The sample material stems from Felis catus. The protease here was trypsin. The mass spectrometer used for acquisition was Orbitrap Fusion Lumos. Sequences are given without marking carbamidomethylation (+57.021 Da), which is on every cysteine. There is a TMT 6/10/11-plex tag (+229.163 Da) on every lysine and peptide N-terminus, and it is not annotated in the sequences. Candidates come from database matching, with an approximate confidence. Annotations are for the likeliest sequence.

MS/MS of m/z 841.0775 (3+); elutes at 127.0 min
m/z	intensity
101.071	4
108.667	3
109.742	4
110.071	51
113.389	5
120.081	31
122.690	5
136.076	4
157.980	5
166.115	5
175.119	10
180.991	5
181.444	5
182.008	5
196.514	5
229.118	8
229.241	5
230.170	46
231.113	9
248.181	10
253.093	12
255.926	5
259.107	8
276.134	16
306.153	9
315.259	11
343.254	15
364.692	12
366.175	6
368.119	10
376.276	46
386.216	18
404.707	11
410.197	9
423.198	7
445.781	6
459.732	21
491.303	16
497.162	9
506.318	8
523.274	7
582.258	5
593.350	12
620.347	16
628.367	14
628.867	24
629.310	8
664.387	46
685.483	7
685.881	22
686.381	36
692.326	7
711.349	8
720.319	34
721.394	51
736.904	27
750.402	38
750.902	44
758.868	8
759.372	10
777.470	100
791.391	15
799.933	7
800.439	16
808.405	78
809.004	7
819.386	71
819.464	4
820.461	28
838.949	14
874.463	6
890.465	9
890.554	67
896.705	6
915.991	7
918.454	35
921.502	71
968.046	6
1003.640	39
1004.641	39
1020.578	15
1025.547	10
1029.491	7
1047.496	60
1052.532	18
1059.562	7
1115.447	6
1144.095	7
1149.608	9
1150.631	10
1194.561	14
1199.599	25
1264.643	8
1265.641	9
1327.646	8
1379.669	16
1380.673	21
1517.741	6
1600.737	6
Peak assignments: 175.119 [y1] | 386.216 [y3] | 523.274 [y4] | 711.349 [y6] | 808.405 [y7] | 404.707 [y7++] | 1052.532 [y9] | 1199.599 [y10] | 1327.646 [y11] | 720.319 [b4] | 819.386 [b5] | 918.454 [b6] | 1047.496 [b7] | 1194.561 [b8] | 1600.737 [b11] | 1029.491 [b7-H2O] | 692.326 [a4] | 791.391 [a5] | 890.465 [a6] | 423.198 [internal PTSH] | 101.071 [Q immonium] | 110.071 [H immonium] | 120.081 [F immonium] | 230.170 [cleaved tag]
Top hit: DNTCVVEFQFMLPTSHPNR [99%]
Modifications: only the fixed ones | Theoretical neutral mass: 2520.2093 Da | Error: +0.6 ppm | Explained intensity: 32% | Cleavages seen: 13 of 18 | Species: Felis catus | Residues the ladder does not order: D1-C4, T14-S15, P17-N18